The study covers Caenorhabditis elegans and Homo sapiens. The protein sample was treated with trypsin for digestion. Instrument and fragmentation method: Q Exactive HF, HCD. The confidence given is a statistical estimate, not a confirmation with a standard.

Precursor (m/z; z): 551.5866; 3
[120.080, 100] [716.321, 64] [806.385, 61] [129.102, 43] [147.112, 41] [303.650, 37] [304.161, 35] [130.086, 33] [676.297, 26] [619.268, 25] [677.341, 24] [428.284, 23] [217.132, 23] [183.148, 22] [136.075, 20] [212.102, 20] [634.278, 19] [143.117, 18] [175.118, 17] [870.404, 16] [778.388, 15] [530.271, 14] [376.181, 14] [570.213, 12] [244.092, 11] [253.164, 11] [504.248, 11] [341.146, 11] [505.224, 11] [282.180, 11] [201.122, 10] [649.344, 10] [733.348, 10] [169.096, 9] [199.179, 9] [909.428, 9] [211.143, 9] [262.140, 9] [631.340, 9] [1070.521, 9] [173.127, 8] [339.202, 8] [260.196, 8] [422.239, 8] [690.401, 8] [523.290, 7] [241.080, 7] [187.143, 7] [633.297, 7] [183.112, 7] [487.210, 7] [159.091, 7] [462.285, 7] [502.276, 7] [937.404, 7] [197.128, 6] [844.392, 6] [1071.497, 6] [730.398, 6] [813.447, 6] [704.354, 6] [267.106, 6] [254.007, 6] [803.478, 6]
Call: unknown
Measured neutral mass: 1651.738 Da